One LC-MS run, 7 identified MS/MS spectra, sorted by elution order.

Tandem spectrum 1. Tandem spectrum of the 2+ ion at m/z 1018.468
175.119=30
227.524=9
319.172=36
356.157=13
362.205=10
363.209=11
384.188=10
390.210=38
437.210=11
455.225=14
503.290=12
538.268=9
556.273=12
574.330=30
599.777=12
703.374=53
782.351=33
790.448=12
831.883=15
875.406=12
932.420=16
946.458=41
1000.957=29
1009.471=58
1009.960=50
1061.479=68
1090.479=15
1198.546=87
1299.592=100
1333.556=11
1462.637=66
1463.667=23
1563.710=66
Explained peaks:
| m/z | ion |
|---|---|
| 1299.592 | y12 |
| 1198.546 | y11 |
| 1061.479 | y10 |
| 1563.710 | y14 |
| 1009.471 | precursor-H2O++ |
| 703.374 | y7 |
| 1009.960 | precursor-NH3++ |
| 946.458 | y9 |
| 390.210 | y4 |
| 319.172 | y3 |
| 782.351 | y14++ |
| 574.330 | y6 |
| 175.119 | y1 |
| 932.420 | y18++ |
| 1090.479 | b11 |
| 831.883 | y15++ |
| 455.225 | b6-H2O |
| 356.157 | b5-H2O |
| 875.406 | y16++ |
| 556.273 | b7-H2O |
| 503.290 | y5 |
| 599.777 | y11++ |
| 1333.556 | b13 |
Ranked matches:
  ATGGSVTYTHDQDEALAGSR | confident

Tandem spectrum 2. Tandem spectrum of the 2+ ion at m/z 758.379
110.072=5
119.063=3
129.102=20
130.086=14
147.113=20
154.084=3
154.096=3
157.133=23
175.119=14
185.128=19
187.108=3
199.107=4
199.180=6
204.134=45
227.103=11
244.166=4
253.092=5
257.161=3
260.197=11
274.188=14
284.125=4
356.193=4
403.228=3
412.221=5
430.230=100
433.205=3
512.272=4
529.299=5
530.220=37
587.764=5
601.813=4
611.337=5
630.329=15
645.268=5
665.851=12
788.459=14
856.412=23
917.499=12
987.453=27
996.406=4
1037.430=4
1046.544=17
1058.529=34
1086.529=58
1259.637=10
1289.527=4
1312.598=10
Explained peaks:
| m/z | ion |
|---|---|
| 430.230 | y4 |
| 1086.529 | b10 |
| 204.134 | y2 |
| 530.220 | b4 |
| 1058.529 | a10 |
| 987.453 | b9 |
| 856.412 | b8 |
| 129.102 | y1-H2O |
| 147.113 | y1 |
| 130.086 | y1-NH3 |
| 227.103 | int. PE |
| 412.221 | y4-H2O |
| 529.299 | y5 |
| 199.107 | int. PE-CO |
| 284.125 | int. PEG |
| 512.272 | y5-NH3 |
| 187.108 | y2-NH3 |
Ranked matches:
  REEDGAVVMVPEGK | fairly confident

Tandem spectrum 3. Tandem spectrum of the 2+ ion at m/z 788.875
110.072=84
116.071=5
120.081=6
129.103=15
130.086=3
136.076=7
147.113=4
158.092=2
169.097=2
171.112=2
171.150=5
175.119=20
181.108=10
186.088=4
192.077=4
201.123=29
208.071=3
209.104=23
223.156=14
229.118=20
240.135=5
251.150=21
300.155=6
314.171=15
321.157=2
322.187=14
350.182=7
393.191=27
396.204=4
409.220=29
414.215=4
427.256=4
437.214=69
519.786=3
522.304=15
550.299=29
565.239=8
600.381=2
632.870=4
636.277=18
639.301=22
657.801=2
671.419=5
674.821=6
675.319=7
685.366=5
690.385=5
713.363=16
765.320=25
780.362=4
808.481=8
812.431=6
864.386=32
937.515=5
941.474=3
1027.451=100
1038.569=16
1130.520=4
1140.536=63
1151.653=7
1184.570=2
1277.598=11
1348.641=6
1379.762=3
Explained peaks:
| m/z | ion |
|---|---|
| 1027.451 | y9 |
| 110.072 | H immonium |
| 437.214 | b4 |
| 1140.536 | y10 |
| 864.386 | y8 |
| 409.220 | a4 |
| 550.299 | b5 |
| 201.123 | a2 |
| 393.191 | y3 |
| 765.320 | y7 |
| 209.104 | int. AH |
| 639.301 | y11++ |
| 251.150 | int. HL |
| 175.119 | y1 |
| 229.118 | b2 |
| 636.277 | y6 |
| 713.363 | b6 |
| 522.304 | a5 |
| 322.187 | int. IAH |
| 223.156 | int. HL-CO |
| 1277.598 | y11 |
| 181.108 | int. AH-CO |
| 565.239 | y5 |
| 136.076 | Y immonium |
| 675.319 | y12++ M+1 |
| 300.155 | b3 |
| 812.431 | b7 |
| 674.821 | y12++ |
| 1348.641 | y12 |
| 685.366 | a6 |
| 780.362 | precursor-NH3++ |
| 414.215 | int. HLY |
| 941.474 | b8 |
| 158.092 | y1-NH3 |
| 1184.570 | b11 |
Ranked matches:
  DIAHLYVEAGDMSR | fairly confident
Probable second peptide in the scan: VVDLLTEHAQVVVR (2+), giving b3 314.171, b4 427.256, y5 600.381, y6 671.419, y7 808.481, y8 937.515, y9 1038.569, y10 1151.653, y12 1379.762

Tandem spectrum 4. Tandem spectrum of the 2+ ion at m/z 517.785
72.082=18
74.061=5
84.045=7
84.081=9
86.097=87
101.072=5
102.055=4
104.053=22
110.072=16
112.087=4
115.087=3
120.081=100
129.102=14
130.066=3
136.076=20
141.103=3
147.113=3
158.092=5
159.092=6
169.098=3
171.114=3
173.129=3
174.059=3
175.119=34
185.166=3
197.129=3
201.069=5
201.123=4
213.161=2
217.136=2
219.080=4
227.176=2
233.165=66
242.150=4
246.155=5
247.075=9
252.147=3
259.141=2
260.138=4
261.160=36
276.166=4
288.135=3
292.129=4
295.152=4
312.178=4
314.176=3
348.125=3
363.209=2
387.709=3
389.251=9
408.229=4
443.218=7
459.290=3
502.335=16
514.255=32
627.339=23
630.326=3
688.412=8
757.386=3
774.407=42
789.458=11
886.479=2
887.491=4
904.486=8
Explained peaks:
| m/z | ion |
|---|---|
| 120.081 | F immonium |
| 86.097 | L/I immonium |
| 233.165 | a2 |
| 774.407 | y6 |
| 261.160 | b2 |
| 175.119 | y1 |
| 514.255 | y4 |
| 627.339 | y5 |
| 104.053 | M immonium |
| 110.072 | H immonium |
| 443.218 | y3 |
| 158.092 | y1-NH3 |
| 312.178 | y2 |
| 408.229 | b3 |
| 112.087 | R-NH3 immonium |
| 887.491 | y7 |
| 295.152 | y2-NH3 |
| 757.386 | y6-NH3 |
| 314.176 | y5++ |
| 387.709 | y6++ |
Ranked matches:
  FLFIAMHR | confident

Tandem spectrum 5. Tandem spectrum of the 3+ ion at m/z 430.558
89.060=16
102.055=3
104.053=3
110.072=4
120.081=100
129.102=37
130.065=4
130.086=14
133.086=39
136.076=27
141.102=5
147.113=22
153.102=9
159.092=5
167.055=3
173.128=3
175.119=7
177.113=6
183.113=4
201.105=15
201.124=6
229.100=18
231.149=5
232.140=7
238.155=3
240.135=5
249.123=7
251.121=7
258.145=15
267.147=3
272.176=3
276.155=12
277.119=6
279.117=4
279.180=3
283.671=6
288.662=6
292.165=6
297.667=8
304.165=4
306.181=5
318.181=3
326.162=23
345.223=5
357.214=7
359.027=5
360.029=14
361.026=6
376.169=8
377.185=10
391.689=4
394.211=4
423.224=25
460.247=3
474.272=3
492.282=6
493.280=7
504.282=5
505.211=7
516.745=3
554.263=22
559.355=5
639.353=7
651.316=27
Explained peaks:
| m/z | ion |
|---|---|
| 120.081 | F immonium |
| 129.102 | y1-H2O |
| 651.316 | y5 |
| 136.076 | Y immonium |
| 423.224 | y3 |
| 326.162 | y5++ |
| 147.113 | y1 |
| 554.263 | y4 |
| 229.100 | int. PM |
| 201.105 | int. PM-CO |
| 258.145 | y2-H2O |
| 130.086 | y1-NH3 |
| 276.155 | y2 |
| 376.169 | int. FPM |
| 505.211 | int. PMFE |
| 251.121 | int. MF-CO |
| 249.123 | int. TF |
| 639.353 | b5 |
| 277.119 | int. FE |
| 292.165 | b2 |
| 201.124 | int. VT |
| 492.282 | b4 |
| 183.113 | int. VT-H2O |
| 279.117 | int. MF |
| 104.053 | M immonium |
| 474.272 | b4-H2O |
| 173.128 | int. VT-CO |
| 102.055 | E immonium |
Ranked matches:
  YKVTFPMFEK | confident

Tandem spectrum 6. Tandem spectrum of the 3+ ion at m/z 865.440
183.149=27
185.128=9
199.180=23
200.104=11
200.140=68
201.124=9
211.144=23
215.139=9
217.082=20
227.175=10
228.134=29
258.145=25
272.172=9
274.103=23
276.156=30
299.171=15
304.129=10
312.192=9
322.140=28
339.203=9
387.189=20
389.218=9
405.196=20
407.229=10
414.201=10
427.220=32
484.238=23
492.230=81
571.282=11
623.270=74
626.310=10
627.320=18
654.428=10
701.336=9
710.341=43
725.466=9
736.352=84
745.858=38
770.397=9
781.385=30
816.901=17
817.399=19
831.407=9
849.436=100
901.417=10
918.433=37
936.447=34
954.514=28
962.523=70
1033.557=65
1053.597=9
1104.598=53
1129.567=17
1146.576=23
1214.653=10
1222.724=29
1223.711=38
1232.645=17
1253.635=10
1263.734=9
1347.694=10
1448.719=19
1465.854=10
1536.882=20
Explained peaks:
| m/z | ion |
|---|---|
| 849.436 | y7 |
| 736.352 | y6 |
| 492.230 | y4 |
| 623.270 | y5 |
| 962.523 | y8 |
| 1033.557 | y9 |
| 1104.598 | y10 |
| 918.433 | b10-H2O |
| 936.447 | b10 |
| 427.220 | int. PLTD |
| 276.156 | y2 |
| 322.140 | b3 |
| 183.149 | int. PL-CO |
| 258.145 | y2-H2O |
| 484.238 | int. PLTDG |
| 274.103 | int. TDG |
| 211.144 | int. PL |
| 199.180 | int. LL-CO |
| 1146.576 | b12 |
| 405.196 | y3 |
| 387.189 | y3-H2O |
| 217.082 | int. TD |
| 1448.719 | y14 |
| 1232.645 | y12 |
| 200.104 | int. GAA |
| 304.129 | b3-H2O |
| 227.175 | int. LL |
| 1347.694 | y13 |
| 1214.653 | y12-H2O |
| 312.192 | int. PLT |
| 831.407 | b9-H2O |
| 185.128 | int. AL |
| 215.139 | int. TI |
Ranked matches:
  YGTITAGNASPLTDGAAALLLMSEEK | confident

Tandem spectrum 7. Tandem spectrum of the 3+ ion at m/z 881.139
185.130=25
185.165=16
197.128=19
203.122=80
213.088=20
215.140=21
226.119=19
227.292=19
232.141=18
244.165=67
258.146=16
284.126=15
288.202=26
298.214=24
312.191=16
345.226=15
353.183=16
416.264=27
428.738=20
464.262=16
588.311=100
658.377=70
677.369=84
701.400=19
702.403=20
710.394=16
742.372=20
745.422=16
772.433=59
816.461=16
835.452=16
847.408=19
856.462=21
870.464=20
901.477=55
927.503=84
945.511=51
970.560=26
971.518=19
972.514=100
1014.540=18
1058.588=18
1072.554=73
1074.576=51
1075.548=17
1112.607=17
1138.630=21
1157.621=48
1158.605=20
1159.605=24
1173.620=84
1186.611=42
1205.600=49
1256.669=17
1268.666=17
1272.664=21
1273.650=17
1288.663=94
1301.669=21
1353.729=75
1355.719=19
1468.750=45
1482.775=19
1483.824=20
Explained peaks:
| m/z | ion |
|---|---|
| 1288.663 | b12 |
| 677.369 | y11++ |
| 927.503 | b9 |
| 1173.620 | b11 |
| 1353.729 | y11 |
| 1072.554 | y8 |
| 1074.576 | b10 |
| 1468.750 | y12 |
| 856.462 | b8 |
| 428.738 | b8++ |
| 870.464 | y6 |
| 742.372 | y5 |
| 971.518 | y7 |
| 1256.669 | y10 |
| 464.262 | b9++ |
| 284.126 | int. DPA |
Ranked matches:
  RPVADVFAAFVDPAITTKFWFSR | fairly confident
Probable second peptide in the scan: LALYQDLEAALTDVAR (2+), giving b2 185.130, b3 298.214, y3 345.226, y7 745.422, y8 816.461, y10 1058.588, y12 1301.669

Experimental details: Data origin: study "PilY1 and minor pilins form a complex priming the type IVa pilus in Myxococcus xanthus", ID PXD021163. The analysed material came from Myxococcus xanthus DK 1622. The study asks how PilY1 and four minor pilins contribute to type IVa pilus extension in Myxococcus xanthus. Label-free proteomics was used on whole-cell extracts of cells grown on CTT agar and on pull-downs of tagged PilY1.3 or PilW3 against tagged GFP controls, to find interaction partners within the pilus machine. Experimental condition: strain: DK1622 derivative. The digesting enzyme was trypsin. The mass spectrometer used for acquisition was Q Exactive.